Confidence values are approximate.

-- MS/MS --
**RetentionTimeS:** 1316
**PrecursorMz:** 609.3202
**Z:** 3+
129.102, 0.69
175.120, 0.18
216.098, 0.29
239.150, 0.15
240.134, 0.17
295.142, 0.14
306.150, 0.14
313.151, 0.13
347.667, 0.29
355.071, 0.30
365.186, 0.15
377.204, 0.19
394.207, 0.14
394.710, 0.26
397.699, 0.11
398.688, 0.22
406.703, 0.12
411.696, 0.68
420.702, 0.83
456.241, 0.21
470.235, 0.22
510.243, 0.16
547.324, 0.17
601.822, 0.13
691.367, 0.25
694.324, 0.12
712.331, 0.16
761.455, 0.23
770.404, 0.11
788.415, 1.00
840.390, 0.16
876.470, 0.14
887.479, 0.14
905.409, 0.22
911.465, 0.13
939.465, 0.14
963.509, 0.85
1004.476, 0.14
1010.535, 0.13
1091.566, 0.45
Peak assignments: 129.102 (y1-H2O), 216.098 (int GGT), 306.150 (b5^2), 313.151 (int PGGT), 347.667 (b6-H2O^2), 377.204 (y3), 394.710 (y8^2), 411.696 (b7-H2O^2), 420.702 (b7^2), 470.235 (b8^2), 510.243 (b4), 691.367 (y7), 694.324 (b6-H2O), 712.331 (b6), 770.404 (y8-H2O), 788.415 (y8), 840.390 (b7), 887.479 (y9), 911.465 (a8), 939.465 (b8)
Peptide candidates:
  RSEHTTQVVPGGTVTEK (99%)
Molecular formula: C76H128N24O28
Precursor mass error: +3.2 ppm
Share of listed intensity explained: 58%
Backbone bonds with an ion: 8 of 16
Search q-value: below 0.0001
From protein: Histidinol dehydrogenase (hisD, A0ABY6IKK9)
Stretches of unproven order: R1-H4, G11-V14, T15-K17

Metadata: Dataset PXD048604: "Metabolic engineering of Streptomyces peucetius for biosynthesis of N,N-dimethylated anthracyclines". The sample under study is from Streptomyces peucetius subsp. caesius. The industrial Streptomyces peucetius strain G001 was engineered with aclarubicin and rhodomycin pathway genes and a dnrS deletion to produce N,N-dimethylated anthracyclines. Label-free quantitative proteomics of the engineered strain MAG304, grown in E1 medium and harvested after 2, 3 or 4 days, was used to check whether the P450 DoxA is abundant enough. Proteolysis was carried out with trypsin. The spectra come from Q Exactive HF, and fragmentation was by HCD.